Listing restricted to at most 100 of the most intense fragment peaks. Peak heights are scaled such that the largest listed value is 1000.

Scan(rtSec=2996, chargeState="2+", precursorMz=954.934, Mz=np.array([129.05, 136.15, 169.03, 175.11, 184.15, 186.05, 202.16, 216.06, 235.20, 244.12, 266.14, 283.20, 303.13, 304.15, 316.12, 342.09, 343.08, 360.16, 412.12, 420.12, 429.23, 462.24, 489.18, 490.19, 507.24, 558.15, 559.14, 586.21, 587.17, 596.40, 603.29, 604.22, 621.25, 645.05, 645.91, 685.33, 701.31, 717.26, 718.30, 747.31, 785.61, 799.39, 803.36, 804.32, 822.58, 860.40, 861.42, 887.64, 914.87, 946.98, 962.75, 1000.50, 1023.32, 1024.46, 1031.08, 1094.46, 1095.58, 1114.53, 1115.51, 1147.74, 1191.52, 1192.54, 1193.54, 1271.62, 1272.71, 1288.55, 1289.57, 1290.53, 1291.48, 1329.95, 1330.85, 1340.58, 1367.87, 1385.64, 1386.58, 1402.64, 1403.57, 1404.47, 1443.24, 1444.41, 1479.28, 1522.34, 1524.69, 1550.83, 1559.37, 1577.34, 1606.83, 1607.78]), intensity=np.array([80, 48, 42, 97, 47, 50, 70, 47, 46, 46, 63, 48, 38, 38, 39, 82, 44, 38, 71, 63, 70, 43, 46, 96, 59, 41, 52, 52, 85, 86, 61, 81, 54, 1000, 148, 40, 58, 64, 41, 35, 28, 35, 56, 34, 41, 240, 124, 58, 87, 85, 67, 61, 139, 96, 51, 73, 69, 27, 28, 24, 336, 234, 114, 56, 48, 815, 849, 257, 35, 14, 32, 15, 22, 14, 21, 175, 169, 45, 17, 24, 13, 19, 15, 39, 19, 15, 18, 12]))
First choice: SNTGFNPPAYGGGAQWER
Match probability: 0.99
Calculated mass: 1907.8551 Da
Bonds covered: 12 of 17
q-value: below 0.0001
Neutral mass: 1907.853 Da
Matched peaks: 136.15 [immonium Y] | 175.11 [y1] | 184.15 [b2-H2O] | 202.16 [b2] | 303.13 [b3] | 304.15 [y2] | 342.09 [b4-H2O] | 360.16 [b4] | 489.18 [b5-H2O] | 490.19 [y3 or b5-NH3] | 507.24 [b5] | 587.17 [y11-H2O²⁺] | 596.40 [y11²⁺] | 603.29 [b6-H2O] | 604.22 [b6-NH3] | 621.25 [b6] | 645.05 [y12²⁺] | 701.31 [b7-NH3] | 718.30 [b7] | 803.36 [y7] | 804.32 [y7 iso1] | 860.40 [y8] | 861.42 [y8 iso1] | 1023.32 [y9] | 1024.46 [y9 iso1] | 1094.46 [y10] | 1191.52 [y11] | 1192.54 [y11 iso1] | 1271.62 [y12-NH3] | 1272.71 [y12-NH3 iso1] | 1288.55 [y12] | 1402.64 [y13] | 1403.57 [y13 iso1]

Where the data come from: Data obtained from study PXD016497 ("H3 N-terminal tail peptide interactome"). Taxon: Xenopus laevis. Recorded for this sample: material: egg extract; extract: biotinylated H3.3 N-terminal tail peptide pull-down, streptavidin beads. The peptides come from proteins digested with trypsin. MS instrument: Orbitrap Fusion | fragmentation: HCD. MS2 resolution: low (0.5 m/z tolerance).